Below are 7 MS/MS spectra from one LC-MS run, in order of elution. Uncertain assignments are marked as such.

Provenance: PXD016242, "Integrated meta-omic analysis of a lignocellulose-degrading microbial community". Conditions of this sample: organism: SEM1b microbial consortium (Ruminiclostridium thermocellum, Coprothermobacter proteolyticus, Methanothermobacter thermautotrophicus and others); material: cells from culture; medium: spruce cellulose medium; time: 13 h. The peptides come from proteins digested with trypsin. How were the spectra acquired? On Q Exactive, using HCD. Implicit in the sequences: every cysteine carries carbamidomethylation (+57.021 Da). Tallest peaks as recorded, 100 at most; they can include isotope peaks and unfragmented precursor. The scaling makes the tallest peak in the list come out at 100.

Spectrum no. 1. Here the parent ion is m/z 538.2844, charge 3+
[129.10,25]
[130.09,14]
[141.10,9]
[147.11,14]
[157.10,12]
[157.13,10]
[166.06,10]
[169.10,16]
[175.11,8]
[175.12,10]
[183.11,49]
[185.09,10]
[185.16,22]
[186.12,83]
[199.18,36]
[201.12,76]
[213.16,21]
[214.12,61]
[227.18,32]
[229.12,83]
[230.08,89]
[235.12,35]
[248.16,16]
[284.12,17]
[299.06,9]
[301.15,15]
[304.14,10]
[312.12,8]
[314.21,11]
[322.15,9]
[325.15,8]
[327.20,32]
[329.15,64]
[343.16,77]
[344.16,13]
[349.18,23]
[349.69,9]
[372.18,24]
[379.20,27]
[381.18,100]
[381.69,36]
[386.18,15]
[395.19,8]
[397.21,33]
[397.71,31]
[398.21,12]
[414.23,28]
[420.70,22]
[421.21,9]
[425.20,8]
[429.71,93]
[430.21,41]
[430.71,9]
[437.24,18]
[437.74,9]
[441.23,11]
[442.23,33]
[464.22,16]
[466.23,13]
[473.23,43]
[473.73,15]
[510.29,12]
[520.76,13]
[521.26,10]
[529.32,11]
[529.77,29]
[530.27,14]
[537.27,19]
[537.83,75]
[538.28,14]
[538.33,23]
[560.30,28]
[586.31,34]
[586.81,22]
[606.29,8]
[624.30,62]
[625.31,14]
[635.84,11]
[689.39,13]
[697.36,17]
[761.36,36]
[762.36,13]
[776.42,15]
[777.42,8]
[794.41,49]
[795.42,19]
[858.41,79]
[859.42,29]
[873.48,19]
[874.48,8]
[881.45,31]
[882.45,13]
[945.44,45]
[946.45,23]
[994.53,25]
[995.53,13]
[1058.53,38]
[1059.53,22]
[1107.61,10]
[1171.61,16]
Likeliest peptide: not identified

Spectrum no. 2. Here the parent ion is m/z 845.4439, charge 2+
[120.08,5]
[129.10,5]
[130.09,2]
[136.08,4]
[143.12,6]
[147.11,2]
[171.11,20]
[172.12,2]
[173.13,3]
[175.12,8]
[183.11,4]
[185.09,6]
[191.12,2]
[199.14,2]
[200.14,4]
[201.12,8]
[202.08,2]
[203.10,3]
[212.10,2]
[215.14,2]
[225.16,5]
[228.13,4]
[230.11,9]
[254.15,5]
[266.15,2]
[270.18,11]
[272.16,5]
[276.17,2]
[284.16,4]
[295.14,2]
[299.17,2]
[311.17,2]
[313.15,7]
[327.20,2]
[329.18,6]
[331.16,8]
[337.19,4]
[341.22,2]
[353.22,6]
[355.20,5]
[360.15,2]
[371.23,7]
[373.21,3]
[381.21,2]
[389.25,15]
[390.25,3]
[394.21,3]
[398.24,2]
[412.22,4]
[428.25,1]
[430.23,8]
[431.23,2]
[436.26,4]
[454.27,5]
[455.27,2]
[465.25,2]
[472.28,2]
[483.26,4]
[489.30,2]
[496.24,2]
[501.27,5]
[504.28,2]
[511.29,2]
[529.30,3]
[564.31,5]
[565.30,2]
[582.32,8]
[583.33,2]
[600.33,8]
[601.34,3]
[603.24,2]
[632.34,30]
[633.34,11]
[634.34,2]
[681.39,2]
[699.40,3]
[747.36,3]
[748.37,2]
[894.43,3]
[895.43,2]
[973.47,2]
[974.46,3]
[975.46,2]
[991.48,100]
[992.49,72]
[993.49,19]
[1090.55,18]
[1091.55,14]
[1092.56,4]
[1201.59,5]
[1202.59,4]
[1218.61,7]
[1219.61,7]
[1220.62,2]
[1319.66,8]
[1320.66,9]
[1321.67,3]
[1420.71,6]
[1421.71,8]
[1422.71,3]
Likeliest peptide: unidentified

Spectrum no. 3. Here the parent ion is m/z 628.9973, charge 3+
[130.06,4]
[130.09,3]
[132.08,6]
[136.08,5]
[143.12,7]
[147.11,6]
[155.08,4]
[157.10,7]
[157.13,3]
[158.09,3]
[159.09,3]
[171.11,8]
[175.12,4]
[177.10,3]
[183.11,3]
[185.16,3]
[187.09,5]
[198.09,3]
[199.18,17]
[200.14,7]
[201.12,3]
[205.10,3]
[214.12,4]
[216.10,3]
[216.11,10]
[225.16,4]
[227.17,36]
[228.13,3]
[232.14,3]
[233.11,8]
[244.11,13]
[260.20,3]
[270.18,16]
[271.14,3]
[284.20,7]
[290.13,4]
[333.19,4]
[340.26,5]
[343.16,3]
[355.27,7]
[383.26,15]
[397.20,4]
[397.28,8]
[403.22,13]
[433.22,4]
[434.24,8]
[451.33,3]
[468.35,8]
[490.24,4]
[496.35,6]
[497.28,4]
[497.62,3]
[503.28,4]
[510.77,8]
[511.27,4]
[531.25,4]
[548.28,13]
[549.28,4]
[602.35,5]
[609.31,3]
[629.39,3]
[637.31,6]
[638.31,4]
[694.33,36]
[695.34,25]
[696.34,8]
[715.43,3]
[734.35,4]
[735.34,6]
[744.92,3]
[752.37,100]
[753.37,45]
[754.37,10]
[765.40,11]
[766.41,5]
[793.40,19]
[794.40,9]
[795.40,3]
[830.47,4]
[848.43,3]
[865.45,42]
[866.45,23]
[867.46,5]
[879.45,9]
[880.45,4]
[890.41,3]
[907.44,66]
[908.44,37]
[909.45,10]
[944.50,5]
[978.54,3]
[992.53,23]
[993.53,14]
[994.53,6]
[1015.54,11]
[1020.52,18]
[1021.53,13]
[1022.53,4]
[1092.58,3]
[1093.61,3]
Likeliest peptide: no peptide assigned
A peptide near this m/z would explain some peaks: GWANDIVNELK (2+), giving y1+ = 147.11 | b2+ = 244.11 | y2+ = 260.20 | y4+ = 503.28 | y5+ = 602.35 | y6+ = 715.43 | y7+ = 830.47 | y8+ = 944.50 | y9+ = 1015.54

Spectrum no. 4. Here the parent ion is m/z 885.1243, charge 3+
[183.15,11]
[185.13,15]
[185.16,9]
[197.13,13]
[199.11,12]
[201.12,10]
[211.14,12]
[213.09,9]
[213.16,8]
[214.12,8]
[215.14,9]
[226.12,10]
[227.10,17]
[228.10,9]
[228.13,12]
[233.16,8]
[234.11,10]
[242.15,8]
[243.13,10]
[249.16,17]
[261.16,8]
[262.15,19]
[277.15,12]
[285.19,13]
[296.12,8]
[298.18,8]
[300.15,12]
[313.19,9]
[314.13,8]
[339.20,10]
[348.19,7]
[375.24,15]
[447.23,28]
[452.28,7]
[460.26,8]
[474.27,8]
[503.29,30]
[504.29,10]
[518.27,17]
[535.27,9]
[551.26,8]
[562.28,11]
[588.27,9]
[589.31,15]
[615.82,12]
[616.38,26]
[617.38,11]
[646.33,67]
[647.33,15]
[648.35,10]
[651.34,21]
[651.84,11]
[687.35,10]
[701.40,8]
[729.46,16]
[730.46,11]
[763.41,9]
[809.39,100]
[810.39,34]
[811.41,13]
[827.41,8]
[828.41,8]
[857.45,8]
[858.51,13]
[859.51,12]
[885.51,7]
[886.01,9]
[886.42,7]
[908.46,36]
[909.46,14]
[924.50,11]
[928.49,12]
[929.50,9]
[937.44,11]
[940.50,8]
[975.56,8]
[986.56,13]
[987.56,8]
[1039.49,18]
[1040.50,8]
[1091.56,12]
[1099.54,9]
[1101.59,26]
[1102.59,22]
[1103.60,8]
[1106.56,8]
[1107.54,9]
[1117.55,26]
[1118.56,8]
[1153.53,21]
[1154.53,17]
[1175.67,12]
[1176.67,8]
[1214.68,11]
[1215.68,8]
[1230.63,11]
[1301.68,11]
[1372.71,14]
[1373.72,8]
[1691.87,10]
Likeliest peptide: GTSLGIEASFPESYLDQELIQLSR
Chance of being right: 90%
Assignments: b3-H2O+ = 228.10 | y2+ = 262.15 | y3+ = 375.24 | y4+ = 503.29 | y4+ isotope = 504.29 | y5+ = 616.38 | y5+ isotope = 617.38 | y6+ = 729.46 | y6+ isotope = 730.46 | y7+ = 858.51 | y7+ isotope = 859.51 | y8+ = 986.56 | y8+ isotope = 987.56 | y9+ = 1101.59 | y9+ isotope = 1102.59 | y9+ 2nd isotope = 1103.60 | y10+ = 1214.68 | y10+ isotope = 1215.68

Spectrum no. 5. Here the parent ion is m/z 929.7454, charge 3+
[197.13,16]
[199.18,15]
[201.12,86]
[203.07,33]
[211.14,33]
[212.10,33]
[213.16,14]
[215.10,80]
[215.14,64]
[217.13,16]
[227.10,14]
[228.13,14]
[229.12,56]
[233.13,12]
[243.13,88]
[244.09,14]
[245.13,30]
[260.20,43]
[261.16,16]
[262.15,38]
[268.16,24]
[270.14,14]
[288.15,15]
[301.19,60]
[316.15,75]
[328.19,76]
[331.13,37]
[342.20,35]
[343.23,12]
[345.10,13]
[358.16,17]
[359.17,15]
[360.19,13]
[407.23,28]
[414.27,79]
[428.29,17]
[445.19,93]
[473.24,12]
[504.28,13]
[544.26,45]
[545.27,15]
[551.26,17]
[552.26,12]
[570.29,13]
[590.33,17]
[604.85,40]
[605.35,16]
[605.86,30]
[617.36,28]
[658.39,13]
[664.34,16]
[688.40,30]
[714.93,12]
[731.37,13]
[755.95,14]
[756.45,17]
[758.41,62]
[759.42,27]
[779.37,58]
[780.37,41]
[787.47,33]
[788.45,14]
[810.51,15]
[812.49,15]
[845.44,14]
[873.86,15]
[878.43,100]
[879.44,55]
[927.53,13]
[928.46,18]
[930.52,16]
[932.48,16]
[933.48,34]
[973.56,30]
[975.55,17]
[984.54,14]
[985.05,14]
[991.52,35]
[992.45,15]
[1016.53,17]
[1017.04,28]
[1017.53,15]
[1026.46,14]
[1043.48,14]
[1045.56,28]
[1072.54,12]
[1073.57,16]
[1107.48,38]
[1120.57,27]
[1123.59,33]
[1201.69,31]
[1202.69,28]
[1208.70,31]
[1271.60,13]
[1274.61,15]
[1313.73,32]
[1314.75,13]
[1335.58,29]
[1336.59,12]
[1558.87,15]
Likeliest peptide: unknown

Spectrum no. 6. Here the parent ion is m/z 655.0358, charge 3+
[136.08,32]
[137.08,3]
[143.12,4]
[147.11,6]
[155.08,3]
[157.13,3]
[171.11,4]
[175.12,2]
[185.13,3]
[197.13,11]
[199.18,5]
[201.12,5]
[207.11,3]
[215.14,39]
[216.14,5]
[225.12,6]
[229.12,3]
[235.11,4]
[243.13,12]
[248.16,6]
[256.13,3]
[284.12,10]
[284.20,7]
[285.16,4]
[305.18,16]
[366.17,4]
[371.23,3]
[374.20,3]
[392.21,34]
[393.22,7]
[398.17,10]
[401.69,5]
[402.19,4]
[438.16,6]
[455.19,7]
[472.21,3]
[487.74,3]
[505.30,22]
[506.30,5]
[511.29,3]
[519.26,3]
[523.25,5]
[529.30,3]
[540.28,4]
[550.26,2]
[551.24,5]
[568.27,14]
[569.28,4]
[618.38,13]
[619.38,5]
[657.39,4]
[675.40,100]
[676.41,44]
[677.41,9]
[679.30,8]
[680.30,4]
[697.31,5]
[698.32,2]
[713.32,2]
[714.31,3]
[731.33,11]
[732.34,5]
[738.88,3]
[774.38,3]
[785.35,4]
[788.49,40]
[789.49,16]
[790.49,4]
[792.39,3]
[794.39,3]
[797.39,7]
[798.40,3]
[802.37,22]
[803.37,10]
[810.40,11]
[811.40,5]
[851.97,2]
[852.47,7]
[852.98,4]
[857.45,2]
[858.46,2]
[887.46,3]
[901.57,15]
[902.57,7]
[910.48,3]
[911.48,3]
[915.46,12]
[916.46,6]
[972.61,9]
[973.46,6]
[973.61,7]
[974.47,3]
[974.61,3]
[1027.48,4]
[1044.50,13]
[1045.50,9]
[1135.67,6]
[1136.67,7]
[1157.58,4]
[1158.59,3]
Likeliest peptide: unidentified

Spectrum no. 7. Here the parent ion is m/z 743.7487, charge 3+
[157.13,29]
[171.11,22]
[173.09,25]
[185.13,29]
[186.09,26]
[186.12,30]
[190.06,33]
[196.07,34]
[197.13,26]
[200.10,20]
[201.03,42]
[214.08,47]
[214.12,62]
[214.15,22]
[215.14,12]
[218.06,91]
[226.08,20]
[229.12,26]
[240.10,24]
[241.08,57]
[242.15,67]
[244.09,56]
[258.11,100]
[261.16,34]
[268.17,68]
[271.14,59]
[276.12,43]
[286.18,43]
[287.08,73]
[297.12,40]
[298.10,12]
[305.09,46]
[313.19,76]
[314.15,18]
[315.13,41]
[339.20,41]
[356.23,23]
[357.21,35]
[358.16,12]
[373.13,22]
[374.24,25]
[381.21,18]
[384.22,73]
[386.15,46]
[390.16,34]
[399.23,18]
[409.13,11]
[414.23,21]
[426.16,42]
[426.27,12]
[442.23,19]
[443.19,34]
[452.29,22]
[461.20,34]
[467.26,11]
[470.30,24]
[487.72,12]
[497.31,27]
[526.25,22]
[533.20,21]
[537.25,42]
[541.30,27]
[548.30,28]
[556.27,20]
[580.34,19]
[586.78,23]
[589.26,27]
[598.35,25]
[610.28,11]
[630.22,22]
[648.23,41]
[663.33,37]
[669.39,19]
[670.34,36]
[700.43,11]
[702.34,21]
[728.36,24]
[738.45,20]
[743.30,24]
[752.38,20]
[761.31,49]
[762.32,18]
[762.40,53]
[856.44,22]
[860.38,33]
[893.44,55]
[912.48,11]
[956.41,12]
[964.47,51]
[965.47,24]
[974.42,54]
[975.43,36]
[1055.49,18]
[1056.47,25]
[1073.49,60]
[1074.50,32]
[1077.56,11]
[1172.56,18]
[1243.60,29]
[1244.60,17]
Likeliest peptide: unidentified